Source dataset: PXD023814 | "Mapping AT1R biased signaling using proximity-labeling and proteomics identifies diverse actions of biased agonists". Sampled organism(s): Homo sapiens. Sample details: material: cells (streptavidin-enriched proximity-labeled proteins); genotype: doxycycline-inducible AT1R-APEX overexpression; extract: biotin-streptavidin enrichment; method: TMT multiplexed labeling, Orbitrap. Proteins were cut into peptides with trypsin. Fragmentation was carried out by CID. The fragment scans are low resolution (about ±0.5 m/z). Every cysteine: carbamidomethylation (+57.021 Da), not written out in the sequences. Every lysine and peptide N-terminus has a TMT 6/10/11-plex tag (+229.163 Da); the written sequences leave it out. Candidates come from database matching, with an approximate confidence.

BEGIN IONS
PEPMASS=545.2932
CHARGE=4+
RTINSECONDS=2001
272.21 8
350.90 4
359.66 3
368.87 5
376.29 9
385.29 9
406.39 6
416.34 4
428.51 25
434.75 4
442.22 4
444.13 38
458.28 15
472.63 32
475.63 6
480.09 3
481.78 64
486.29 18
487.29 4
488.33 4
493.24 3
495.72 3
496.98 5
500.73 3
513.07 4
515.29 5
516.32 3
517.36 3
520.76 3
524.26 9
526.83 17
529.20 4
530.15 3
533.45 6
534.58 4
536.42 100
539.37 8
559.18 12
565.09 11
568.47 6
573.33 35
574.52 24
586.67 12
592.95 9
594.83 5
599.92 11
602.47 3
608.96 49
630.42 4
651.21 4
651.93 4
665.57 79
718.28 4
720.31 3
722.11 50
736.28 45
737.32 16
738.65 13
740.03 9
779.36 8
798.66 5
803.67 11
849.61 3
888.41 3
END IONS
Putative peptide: LN[+0.9840]GPQDHSHLLYSTIPR
Reliability: 0.98
PTMs: deamidation on N2
Elemental formula: C94[13C]4H153N26[15N]O29
Theoretical neutral mass: 2177.1432 Da
Mass error: +0.2 ppm
Share of listed intensity explained: 53%
Source protein: Catenin delta-1 (CTNND1, O60716)
Protein's organism: Homo sapiens
Order not fixed by the main ion series: L1-N2, P4-H9, P16-R17
Matched peaks: {"272.21": "y2", "385.29": "y3", "444.13": "b10 3+", "458.28": "b2", "481.78": "y8 2+", "486.29": "y4", "515.29": "b3", "565.09": "b13 3+", "573.33": "y5", "599.92": "b9-H2O 2+", "608.96": "b9 2+", "665.57": "b10 2+", "722.11": "b11 2+", "736.28": "y6", "737.32": "y6 M+1", "803.67": "b12 2+", "849.61": "y7"}